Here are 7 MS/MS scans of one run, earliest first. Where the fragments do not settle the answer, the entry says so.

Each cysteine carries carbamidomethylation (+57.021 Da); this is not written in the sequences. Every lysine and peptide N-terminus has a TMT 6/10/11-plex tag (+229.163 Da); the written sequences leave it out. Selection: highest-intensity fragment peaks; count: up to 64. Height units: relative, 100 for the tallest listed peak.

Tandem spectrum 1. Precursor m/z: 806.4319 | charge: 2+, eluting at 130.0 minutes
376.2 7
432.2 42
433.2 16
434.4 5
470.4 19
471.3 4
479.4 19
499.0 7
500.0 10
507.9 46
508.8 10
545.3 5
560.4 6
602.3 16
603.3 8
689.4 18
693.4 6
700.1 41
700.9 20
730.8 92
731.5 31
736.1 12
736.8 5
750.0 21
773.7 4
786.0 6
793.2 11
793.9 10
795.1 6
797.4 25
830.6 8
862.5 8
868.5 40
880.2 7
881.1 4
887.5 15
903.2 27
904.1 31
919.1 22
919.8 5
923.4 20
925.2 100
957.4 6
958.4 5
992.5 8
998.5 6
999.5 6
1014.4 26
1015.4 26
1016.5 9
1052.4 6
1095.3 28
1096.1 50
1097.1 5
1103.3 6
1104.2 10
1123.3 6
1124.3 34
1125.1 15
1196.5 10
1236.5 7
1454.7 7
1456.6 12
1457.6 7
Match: WGFGMDEALK
Confidence in the match: strong, 90%
Other possibilities: n/a
Ions assigned:
376.2 7 y(1)
432.2 42 unassigned
433.2 16 unassigned
434.4 5 unassigned
470.4 19 unassigned
471.3 4 unassigned
479.4 19 unassigned
499.0 7 unassigned
500.0 10 unassigned
507.9 46 unassigned
508.8 10 unassigned
545.3 5 unassigned
560.4 6 y(3)
602.3 16 b(3)-H2O
603.3 8 b(3)-H2O iso1
689.4 18 y(4)
693.4 6 unassigned
700.1 41 unassigned
700.9 20 unassigned
730.8 92 unassigned
731.5 31 unassigned
736.1 12 unassigned
736.8 5 unassigned
750.0 21 unassigned
773.7 4 unassigned
786.0 6 unassigned
793.2 11 unassigned
793.9 10 unassigned
795.1 6 unassigned
797.4 25 p-H2O^2
830.6 8 unassigned
862.5 8 unassigned
868.5 40 unassigned
880.2 7 unassigned
881.1 4 unassigned
887.5 15 unassigned
903.2 27 unassigned
904.1 31 unassigned
919.1 22 unassigned
919.8 5 unassigned
923.4 20 b(6)
925.2 100 unassigned
957.4 6 unassigned
958.4 5 unassigned
992.5 8 y(7)
998.5 6 unassigned
999.5 6 unassigned
1014.4 26 unassigned
1015.4 26 unassigned
1016.5 9 unassigned
1052.4 6 b(7)
1095.3 28 unassigned
1096.1 50 unassigned
1097.1 5 unassigned
1103.3 6 unassigned
1104.2 10 unassigned
1123.3 6 b(8)
1124.3 34 unassigned
1125.1 15 unassigned
1196.5 10 y(9)
1236.5 7 b(9)
1454.7 7 unassigned
1456.6 12 unassigned
1457.6 7 unassigned

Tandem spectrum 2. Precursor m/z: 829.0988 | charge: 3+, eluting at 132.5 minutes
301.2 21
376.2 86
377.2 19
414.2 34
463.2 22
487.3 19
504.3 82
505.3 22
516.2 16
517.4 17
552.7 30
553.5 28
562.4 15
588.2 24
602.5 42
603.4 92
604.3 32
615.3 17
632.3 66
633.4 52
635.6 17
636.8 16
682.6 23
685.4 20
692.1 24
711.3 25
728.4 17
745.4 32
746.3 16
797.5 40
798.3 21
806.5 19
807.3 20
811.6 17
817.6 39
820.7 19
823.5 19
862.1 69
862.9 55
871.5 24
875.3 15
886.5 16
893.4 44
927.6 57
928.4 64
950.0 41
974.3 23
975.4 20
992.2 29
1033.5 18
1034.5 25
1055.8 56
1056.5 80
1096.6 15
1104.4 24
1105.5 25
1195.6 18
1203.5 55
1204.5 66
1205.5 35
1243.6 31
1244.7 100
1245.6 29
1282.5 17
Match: TNASPGEFAVCFTELQQK
Confidence in the match: very strong, 99%
Other possibilities: n/a
Ions assigned:
301.2 21 unassigned
376.2 86 y(1)
377.2 19 y(1) iso1
414.2 34 unassigned
463.2 22 unassigned
487.3 19 y(2)-NH3
504.3 82 y(2)
505.3 22 y(2) iso1
516.2 16 b(3)
517.4 17 b(8)^2
552.7 30 b(9)^2
553.5 28 unassigned
562.4 15 unassigned
588.2 24 unassigned
602.5 42 b(10)^2
603.4 92 b(4)
604.3 32 b(4) iso1
615.3 17 y(3)-NH3
632.3 66 y(3)
633.4 52 unassigned
635.6 17 unassigned
636.8 16 unassigned
682.6 23 b(11)^2 or y(9)-H2O^2
685.4 20 unassigned
692.1 24 unassigned
711.3 25 unassigned
728.4 17 y(4)-NH3
745.4 32 y(4)
746.3 16 y(4) iso1
797.5 40 b(13)-H2O^2
798.3 21 unassigned
806.5 19 b(13)^2
807.3 20 unassigned
811.6 17 unassigned
817.6 39 unassigned
820.7 19 unassigned
823.5 19 unassigned
862.1 69 unassigned
862.9 55 unassigned
871.5 24 unassigned
875.3 15 unassigned
886.5 16 b(7)
893.4 44 y(13)^2
927.6 57 b(15)^2
928.4 64 unassigned
950.0 41 unassigned
974.3 23 unassigned
975.4 20 unassigned
992.2 29 unassigned
1033.5 18 b(8)
1034.5 25 unassigned
1055.8 56 b(17)^2
1056.5 80 unassigned
1096.6 15 unassigned
1104.4 24 b(9)
1105.5 25 unassigned
1195.6 18 unassigned
1203.5 55 b(10)
1204.5 66 unassigned
1205.5 35 unassigned
1243.6 31 unassigned
1244.7 100 unassigned
1245.6 29 unassigned
1282.5 17 y(8)

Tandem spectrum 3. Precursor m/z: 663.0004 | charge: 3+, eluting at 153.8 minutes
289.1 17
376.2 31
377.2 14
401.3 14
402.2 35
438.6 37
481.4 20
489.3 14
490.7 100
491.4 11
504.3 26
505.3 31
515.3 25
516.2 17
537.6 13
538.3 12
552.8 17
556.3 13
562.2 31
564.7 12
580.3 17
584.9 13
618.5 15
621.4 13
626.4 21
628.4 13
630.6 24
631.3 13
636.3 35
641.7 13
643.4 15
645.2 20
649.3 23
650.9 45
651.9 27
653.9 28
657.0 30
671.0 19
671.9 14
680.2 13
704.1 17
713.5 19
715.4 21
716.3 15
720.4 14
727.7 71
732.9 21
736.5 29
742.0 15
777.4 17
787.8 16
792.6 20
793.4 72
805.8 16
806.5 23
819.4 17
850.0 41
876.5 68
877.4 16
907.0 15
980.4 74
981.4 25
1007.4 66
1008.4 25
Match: FEITVGMPFSSGADGSR
Confidence in the match: very strong, 99%
Other possibilities: n/a
Ions assigned:
289.1 17 unassigned
376.2 31 unassigned
377.2 14 unassigned
401.3 14 unassigned
402.2 35 unassigned
438.6 37 unassigned
481.4 20 unassigned
489.3 14 unassigned
490.7 100 y(10)^2
491.4 11 unassigned
504.3 26 unassigned
505.3 31 y(5)
515.3 25 unassigned
516.2 17 unassigned
537.6 13 unassigned
538.3 12 unassigned
552.8 17 b(8)^2
556.3 13 y(11)^2
562.2 31 y(6)
564.7 12 unassigned
580.3 17 unassigned
584.9 13 y(12)^2
618.5 15 unassigned
621.4 13 unassigned
626.4 21 b(9)^2
628.4 13 unassigned
630.6 24 unassigned
631.3 13 unassigned
636.3 35 unassigned
641.7 13 unassigned
643.4 15 unassigned
645.2 20 unassigned
649.3 23 y(7)
650.9 45 unassigned
651.9 27 unassigned
653.9 28 unassigned
657.0 30 p-H2O^3
671.0 19 unassigned
671.9 14 unassigned
680.2 13 unassigned
704.1 17 unassigned
713.5 19 b(11)^2
715.4 21 unassigned
716.3 15 unassigned
720.4 14 b(4)
727.7 71 unassigned
732.9 21 unassigned
736.5 29 unassigned
742.0 15 unassigned
777.4 17 b(13)^2
787.8 16 unassigned
792.6 20 unassigned
793.4 72 unassigned
805.8 16 y(16)^2
806.5 23 unassigned
819.4 17 b(5)
850.0 41 unassigned
876.5 68 b(6)
877.4 16 b(6) iso1
907.0 15 b(16)^2
980.4 74 y(10)
981.4 25 y(10) iso1
1007.4 66 b(7)
1008.4 25 b(7) iso1

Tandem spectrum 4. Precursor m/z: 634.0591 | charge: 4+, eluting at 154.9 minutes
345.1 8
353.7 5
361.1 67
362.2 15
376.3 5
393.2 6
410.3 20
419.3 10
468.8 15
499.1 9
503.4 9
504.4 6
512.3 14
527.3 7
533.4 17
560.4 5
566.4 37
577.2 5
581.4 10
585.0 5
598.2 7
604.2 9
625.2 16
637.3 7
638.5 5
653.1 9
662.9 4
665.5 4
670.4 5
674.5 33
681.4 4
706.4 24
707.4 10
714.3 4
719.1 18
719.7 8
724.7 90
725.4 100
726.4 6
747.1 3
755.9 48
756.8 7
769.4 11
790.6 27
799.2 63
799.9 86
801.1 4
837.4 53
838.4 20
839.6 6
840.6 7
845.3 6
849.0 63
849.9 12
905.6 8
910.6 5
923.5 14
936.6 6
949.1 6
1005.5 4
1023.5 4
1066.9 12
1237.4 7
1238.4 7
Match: YPFSIVSYADHFYHTDWR
Confidence in the match: very strong, 99%
Other possibilities: n/a
Ions assigned:
345.1 8 unassigned
353.7 5 unassigned
361.1 67 y(2)
362.2 15 y(2) iso1
376.3 5 unassigned
393.2 6 b(1)
410.3 20 unassigned
419.3 10 b(5)^2
468.8 15 b(6)^2
499.1 9 unassigned
503.4 9 unassigned
504.4 6 unassigned
512.3 14 unassigned
527.3 7 unassigned
533.4 17 y(12)^3
560.4 5 unassigned
566.4 37 y(13)^3
577.2 5 y(4)
581.4 10 y(8)^2
585.0 5 unassigned
598.2 7 unassigned
604.2 9 y(14)^3
625.2 16 unassigned
637.3 7 b(3)
638.5 5 unassigned
653.1 9 b(14)^3
662.9 4 unassigned
665.5 4 unassigned
670.4 5 unassigned
674.5 33 y(10)^2
681.4 4 unassigned
706.4 24 b(4)-H2O
707.4 10 b(4)-H2O iso1
714.3 4 y(5)
719.1 18 unassigned
719.7 8 unassigned
724.7 90 unassigned
725.4 100 b(16)^3
726.4 6 unassigned
747.1 3 unassigned
755.9 48 y(11)^2
756.8 7 unassigned
769.4 11 unassigned
790.6 27 unassigned
799.2 63 y(12)^2
799.9 86 unassigned
801.1 4 unassigned
837.4 53 b(5)
838.4 20 b(5) iso1
839.6 6 unassigned
840.6 7 unassigned
845.3 6 unassigned
849.0 63 y(13)^2
849.9 12 unassigned
905.6 8 y(14)^2
910.6 5 b(13)^2
923.5 14 unassigned
936.6 6 b(6)
949.1 6 y(15)^2
1005.5 4 b(7)-H2O
1023.5 4 b(7)
1066.9 12 unassigned
1237.4 7 unassigned
1238.4 7 unassigned

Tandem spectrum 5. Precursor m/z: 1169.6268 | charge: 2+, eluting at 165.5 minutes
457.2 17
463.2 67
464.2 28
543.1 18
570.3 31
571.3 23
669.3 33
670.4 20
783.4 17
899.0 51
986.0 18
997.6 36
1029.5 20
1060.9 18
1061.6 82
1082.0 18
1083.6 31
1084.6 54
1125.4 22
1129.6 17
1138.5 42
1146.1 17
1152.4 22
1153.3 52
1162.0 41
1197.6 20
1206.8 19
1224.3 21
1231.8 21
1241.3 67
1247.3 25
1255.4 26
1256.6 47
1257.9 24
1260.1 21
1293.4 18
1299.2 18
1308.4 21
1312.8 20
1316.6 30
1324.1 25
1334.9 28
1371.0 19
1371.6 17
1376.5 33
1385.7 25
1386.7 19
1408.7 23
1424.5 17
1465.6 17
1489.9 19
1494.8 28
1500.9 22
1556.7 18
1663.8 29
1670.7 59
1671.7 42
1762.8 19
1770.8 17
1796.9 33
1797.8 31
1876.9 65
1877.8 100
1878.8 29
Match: LNLVNMNNIENYVDSK
Confidence in the match: strong, 90%
Other possibilities: n/a
Ions assigned:
457.2 17 b(2)
463.2 67 y(2)
464.2 28 y(2) iso1
543.1 18 unassigned
570.3 31 b(3)
571.3 23 unassigned
669.3 33 b(4)
670.4 20 unassigned
783.4 17 b(5)
899.0 51 unassigned
986.0 18 unassigned
997.6 36 unassigned
1029.5 20 unassigned
1060.9 18 unassigned
1061.6 82 unassigned
1082.0 18 unassigned
1083.6 31 y(7)
1084.6 54 unassigned
1125.4 22 b(8)-NH3
1129.6 17 unassigned
1138.5 42 unassigned
1146.1 17 unassigned
1152.4 22 unassigned
1153.3 52 unassigned
1162.0 41 unassigned
1197.6 20 unassigned
1206.8 19 unassigned
1224.3 21 unassigned
1231.8 21 unassigned
1241.3 67 unassigned
1247.3 25 unassigned
1255.4 26 b(9)
1256.6 47 unassigned
1257.9 24 unassigned
1260.1 21 unassigned
1293.4 18 unassigned
1299.2 18 unassigned
1308.4 21 unassigned
1312.8 20 unassigned
1316.6 30 unassigned
1324.1 25 unassigned
1334.9 28 unassigned
1371.0 19 unassigned
1371.6 17 unassigned
1376.5 33 unassigned
1385.7 25 unassigned
1386.7 19 unassigned
1408.7 23 unassigned
1424.5 17 y(10)
1465.6 17 unassigned
1489.9 19 unassigned
1494.8 28 unassigned
1500.9 22 unassigned
1556.7 18 unassigned
1663.8 29 unassigned
1670.7 59 unassigned
1671.7 42 unassigned
1762.8 19 unassigned
1770.8 17 unassigned
1796.9 33 unassigned
1797.8 31 unassigned
1876.9 65 unassigned
1877.8 100 unassigned
1878.8 29 unassigned

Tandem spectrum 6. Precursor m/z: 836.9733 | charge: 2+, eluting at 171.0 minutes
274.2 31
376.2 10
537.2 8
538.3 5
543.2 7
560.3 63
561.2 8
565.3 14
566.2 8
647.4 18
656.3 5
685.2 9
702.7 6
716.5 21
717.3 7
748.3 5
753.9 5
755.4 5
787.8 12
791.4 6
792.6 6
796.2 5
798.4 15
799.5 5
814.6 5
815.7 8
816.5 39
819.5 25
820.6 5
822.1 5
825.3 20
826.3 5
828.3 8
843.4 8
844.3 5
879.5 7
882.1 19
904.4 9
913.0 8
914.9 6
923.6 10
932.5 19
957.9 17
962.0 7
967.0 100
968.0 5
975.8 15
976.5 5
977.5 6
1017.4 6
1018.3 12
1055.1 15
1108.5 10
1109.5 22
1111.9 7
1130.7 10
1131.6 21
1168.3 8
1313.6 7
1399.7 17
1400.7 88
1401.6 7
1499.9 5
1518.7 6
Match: MGFPEIILPGDVR
Confidence in the match: strong, 90%
Other possibilities: n/a
Ions assigned:
274.2 31 y(2)
376.2 10 y(7)-H2O^2
537.2 8 a(3)
538.3 5 unassigned
543.2 7 y(5)
560.3 63 unassigned
561.2 8 unassigned
565.3 14 b(3)
566.2 8 unassigned
647.4 18 unassigned
656.3 5 y(6)
685.2 9 unassigned
702.7 6 unassigned
716.5 21 unassigned
717.3 7 unassigned
748.3 5 unassigned
753.9 5 unassigned
755.4 5 unassigned
787.8 12 unassigned
791.4 6 b(5)
792.6 6 unassigned
796.2 5 unassigned
798.4 15 unassigned
799.5 5 unassigned
814.6 5 unassigned
815.7 8 unassigned
816.5 39 unassigned
819.5 25 unassigned
820.6 5 unassigned
822.1 5 unassigned
825.3 20 unassigned
826.3 5 unassigned
828.3 8 unassigned
843.4 8 unassigned
844.3 5 unassigned
879.5 7 unassigned
882.1 19 unassigned
904.4 9 b(6)
913.0 8 unassigned
914.9 6 unassigned
923.6 10 unassigned
932.5 19 unassigned
957.9 17 unassigned
962.0 7 unassigned
967.0 100 unassigned
968.0 5 unassigned
975.8 15 unassigned
976.5 5 unassigned
977.5 6 unassigned
1017.4 6 unassigned
1018.3 12 unassigned
1055.1 15 unassigned
1108.5 10 y(10)
1109.5 22 unassigned
1111.9 7 unassigned
1130.7 10 b(8)
1131.6 21 unassigned
1168.3 8 unassigned
1313.6 7 unassigned
1399.7 17 b(11)
1400.7 88 unassigned
1401.6 7 unassigned
1499.9 5 unassigned
1518.7 6 unassigned

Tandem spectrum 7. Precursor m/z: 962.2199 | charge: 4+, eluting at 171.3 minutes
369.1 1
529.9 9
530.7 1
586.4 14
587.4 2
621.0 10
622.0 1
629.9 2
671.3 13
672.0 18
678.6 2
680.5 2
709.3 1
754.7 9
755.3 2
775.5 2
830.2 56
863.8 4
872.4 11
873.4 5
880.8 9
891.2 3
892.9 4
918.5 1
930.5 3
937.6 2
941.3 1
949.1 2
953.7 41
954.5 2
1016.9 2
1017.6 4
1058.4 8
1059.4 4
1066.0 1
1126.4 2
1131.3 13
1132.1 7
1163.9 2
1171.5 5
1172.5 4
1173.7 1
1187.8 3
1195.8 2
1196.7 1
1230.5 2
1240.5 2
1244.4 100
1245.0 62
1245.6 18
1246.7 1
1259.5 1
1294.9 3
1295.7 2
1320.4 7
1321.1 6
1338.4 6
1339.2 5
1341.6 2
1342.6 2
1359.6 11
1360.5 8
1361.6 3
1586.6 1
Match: NDYSYWLSTPEPMPMSM(ox)APITGENIRPFISR
Confidence in the match: weak, 40%
Other possibilities: NDYSYWLSTPEPMPM(ox)SMAPITGENIRPFISR (weak, 40%); NDYSYWLSTPEPM(ox)PMSMAPITGENIRPFISR (very weak, 10%)
The site of the modification is ambiguous.
Ions assigned, taking the likeliest candidate:
369.1 1 unassigned
529.9 9 b(6)^2
530.7 1 unassigned
586.4 14 b(7)^2
587.4 2 unassigned
621.0 10 unassigned
622.0 1 unassigned
629.9 2 unassigned
671.3 13 unassigned
672.0 18 unassigned
678.6 2 y(18)^3
680.5 2 unassigned
709.3 1 unassigned
754.7 9 y(20)^3
755.3 2 unassigned
775.5 2 unassigned
830.2 56 y(22)^3
863.8 4 unassigned
872.4 11 b(5)
873.4 5 b(5) iso1
880.8 9 unassigned
891.2 3 unassigned
892.9 4 unassigned
918.5 1 unassigned
930.5 3 unassigned
937.6 2 unassigned
941.3 1 unassigned
949.1 2 unassigned
953.7 41 unassigned
954.5 2 unassigned
1016.9 2 unassigned
1017.6 4 unassigned
1058.4 8 b(6)
1059.4 4 b(6) iso1
1066.0 1 unassigned
1126.4 2 unassigned
1131.3 13 y(20)^2
1132.1 7 unassigned
1163.9 2 unassigned
1171.5 5 b(7)
1172.5 4 b(7) iso1
1173.7 1 unassigned
1187.8 3 unassigned
1195.8 2 unassigned
1196.7 1 unassigned
1230.5 2 a(8)
1240.5 2 unassigned
1244.4 100 y(22)^2
1245.0 62 unassigned
1245.6 18 unassigned
1246.7 1 unassigned
1259.5 1 unassigned
1294.9 3 y(23)^2
1295.7 2 unassigned
1320.4 7 unassigned
1321.1 6 unassigned
1338.4 6 y(24)^2
1339.2 5 unassigned
1341.6 2 b(9)-H2O
1342.6 2 b(9)-H2O iso1
1359.6 11 b(9)
1360.5 8 b(9) iso1
1361.6 3 unassigned
1586.6 1 unassigned

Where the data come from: organism=Homo sapiens. The study engineers an Fc-based transport vehicle binding CD98hc (SLC3A2) to carry antibodies across the blood-brain barrier, and characterises its kinetics and biodistribution in knock-in mice and cynomolgus monkeys. These runs are TMT-multiplexed proteomics of isolated brain vessels (capillaries), likely used to profile membrane transporter targets such as CD98hc at the blood-brain barrier. The runs are two TMT sets, each split into 8 high-pH fractions. Digestion: trypsin. Note that the data were acquired on Orbitrap Fusion with CID fragmentation. Fragment tolerance: 0.5 m/z.